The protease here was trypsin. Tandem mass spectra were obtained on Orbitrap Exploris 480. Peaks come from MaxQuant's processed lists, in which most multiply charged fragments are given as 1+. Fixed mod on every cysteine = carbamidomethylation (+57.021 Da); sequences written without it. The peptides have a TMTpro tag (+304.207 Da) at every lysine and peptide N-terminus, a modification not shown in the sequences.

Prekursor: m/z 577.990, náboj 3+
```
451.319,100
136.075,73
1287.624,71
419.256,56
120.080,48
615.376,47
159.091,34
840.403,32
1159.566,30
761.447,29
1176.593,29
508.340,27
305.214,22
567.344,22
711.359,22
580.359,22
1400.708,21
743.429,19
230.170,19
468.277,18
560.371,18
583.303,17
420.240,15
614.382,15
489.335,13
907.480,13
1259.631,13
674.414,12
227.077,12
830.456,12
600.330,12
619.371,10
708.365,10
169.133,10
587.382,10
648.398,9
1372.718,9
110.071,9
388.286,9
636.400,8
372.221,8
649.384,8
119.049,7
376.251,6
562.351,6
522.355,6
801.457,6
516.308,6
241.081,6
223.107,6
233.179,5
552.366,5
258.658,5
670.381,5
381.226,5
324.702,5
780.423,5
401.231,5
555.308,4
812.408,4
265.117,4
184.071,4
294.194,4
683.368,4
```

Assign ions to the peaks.
y1 = 451.319, y2 = 580.359, y3 = 743.429, y4 = 830.456, b1 = 419.256, b2 = 516.308, b3 = 615.376, b4 = 801.457, y2-H2O = 562.351, a3 = 587.382, imm. Y = 136.075, imm. W = 159.091, tag ion = 305.214

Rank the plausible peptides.
NPVWTSYEK 99%